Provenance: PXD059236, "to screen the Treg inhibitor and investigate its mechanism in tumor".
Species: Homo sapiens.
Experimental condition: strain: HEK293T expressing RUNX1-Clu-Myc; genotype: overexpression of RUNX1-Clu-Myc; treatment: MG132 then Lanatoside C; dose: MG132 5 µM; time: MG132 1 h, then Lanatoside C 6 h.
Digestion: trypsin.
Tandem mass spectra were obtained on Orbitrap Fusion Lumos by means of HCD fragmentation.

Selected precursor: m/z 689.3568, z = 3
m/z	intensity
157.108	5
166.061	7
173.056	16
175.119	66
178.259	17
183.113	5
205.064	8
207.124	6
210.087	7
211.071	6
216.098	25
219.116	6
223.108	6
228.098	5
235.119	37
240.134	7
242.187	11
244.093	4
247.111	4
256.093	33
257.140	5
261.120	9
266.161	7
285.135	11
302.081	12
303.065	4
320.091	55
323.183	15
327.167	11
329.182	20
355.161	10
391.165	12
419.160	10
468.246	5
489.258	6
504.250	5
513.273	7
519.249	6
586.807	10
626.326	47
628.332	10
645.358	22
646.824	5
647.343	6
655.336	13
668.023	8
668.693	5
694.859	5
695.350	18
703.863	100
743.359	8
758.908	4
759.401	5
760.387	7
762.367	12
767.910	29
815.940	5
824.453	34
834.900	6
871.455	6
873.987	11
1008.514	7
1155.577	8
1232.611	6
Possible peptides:
  N(deam)GM(ox)VLKPHFHKDWQRR (prob. 98%)
Chemical formula: C92H140N30O23S | Monoisotopic mass: 2065.0428 Da | Mass error: +2.8 ppm | Protein match: Large ribosomal subunit protein eL13 (RPL13, P26373) | Protein positions: 6-21 | Neutral mass: 2065.049 Da | Residues whose order the peaks leave open: N1-G2, H10-K11, W13-R15
Ions assigned: 157.108 (y1-H2O) | 173.056 (b2) | 175.119 (y1) | 205.064 (int. GM(ox)) | 207.124 (int. PH-CO) | 219.116 (int. M(ox)V-CO) | 235.119 (int. PH) | 242.187 (int. LK) | 247.111 (int. M(ox)V) | 256.093 (b3-CH4SO) | 257.140 (int. HF-CO) | 266.161 (int. HK) | 285.135 (int. HF) | 302.081 (b3-H2O) | 303.065 (b3-NH3) | 320.091 (b3) | 323.183 (y4++) | 355.161 (b4-CH4SO) | 391.165 (a4) | 419.160 (b4) | 468.246 (b5-CH4SO) | 513.273 (y7++) | 519.249 (int. PHFH) | 586.807 (y8++) | 628.332 (y4-NH3) | 645.358 (y4) | 646.824 (y9-NH3++) | 647.343 (int. PHFHK) | 655.336 (y9++) | 668.023 (prec-CH4SO+++) | 694.859 (y10-H2O++) | 695.350 (y10-NH3++) | 703.863 (y10++) | 743.359 (y5-NH3) | 758.908 (y11-H2O++) | 759.401 (y11-NH3++) | 760.387 (y5) | 762.367 (int. PHFHKD) | 767.910 (y11++) | 815.940 (y12-NH3++) | 824.453 (y12++) | 871.455 (y6-NH3) | 873.987 (y13++) | 1008.514 (y7-NH3) | 1155.577 (y8-NH3)